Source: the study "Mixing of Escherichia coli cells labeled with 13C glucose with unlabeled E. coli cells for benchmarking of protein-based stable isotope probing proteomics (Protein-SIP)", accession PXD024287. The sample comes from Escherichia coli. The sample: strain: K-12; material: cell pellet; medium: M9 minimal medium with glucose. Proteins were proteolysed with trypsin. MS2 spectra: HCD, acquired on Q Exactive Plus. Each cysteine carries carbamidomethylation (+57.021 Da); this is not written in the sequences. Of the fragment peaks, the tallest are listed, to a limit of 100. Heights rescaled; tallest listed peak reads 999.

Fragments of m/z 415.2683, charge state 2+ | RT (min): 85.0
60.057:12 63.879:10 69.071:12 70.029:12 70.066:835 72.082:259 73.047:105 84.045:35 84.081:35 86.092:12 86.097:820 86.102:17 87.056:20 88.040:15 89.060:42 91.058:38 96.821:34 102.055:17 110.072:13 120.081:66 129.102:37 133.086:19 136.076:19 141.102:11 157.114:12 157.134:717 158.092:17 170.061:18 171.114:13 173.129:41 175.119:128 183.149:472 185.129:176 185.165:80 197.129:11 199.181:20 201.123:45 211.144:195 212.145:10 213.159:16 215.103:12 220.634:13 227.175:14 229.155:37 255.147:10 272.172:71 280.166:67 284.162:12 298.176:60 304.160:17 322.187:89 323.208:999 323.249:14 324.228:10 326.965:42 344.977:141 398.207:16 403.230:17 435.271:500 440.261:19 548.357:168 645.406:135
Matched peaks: 175.119 y1 +R, 322.187 y2 +F, 435.271 y3 +L, 548.357 y4 +L, 645.406 y5 +P, 323.208 y5++, 185.129 b2 +AL, 158.092 y1-NH3, 157.134 a2, 183.149 int LP-CO, 199.181 int LL-CO, 211.144 int LP, 227.175 int LL, 324.228 int LPL, 70.066 imm. P, 86.097 imm. L/I, 120.081 imm. F, 212.145 int LP 13C
Potential peptides:
1. ALPLLFR: high, 99%
Molecular formula: C41H68N10O8; Monoisotopic mass: 828.5222 Da; Mass error: -0.1 ppm; Matched intensity: 77%; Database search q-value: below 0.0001; Neutral mass: 828.522 Da; Order not fixed by the main ion series: A1-L2